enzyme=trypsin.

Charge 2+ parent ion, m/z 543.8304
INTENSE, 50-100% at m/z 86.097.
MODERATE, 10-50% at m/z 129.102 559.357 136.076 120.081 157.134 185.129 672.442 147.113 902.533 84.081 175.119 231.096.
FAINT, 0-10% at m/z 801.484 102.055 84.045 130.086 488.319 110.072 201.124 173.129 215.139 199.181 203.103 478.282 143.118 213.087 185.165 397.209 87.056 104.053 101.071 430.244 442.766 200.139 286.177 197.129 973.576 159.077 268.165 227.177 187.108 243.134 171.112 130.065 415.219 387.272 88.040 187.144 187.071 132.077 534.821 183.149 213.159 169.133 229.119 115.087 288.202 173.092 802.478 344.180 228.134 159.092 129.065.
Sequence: LATEIATVLR
Est. probability: 0.99
Modifications: none
Molecular formula: C48H87N13O15
Error: +1.6 ppm
Explained intensity: 62%
Matched peaks: 84.045 immonium E-H2O | 86.097 immonium L/I | 102.055 immonium E | 157.134 a2 | 173.092 internal-AT | 173.129 internal-TV-CO | 175.119 y1 | 185.129 b2 | 185.165 internal-VL-CO | 201.124 internal-TV | 203.103 internal-TE-CO | 213.087 internal-TE-H2O | 213.159 internal-VL | 215.139 internal-EI-CO | 231.096 internal-TE | 243.134 internal-EI | 268.165 b3-H2O | 286.177 b3 | 288.202 y2 | 344.180 internal-TEI | 387.272 y3 | 397.209 b4-H2O | 415.219 b4 | 442.766 y8-H2O++ | 478.282 y9-H2O++ | 488.319 y4 | 534.821 prec-H2O++ | 559.357 y5 | 672.442 y6 | 801.484 y7 | 902.533 y8 | 973.576 y9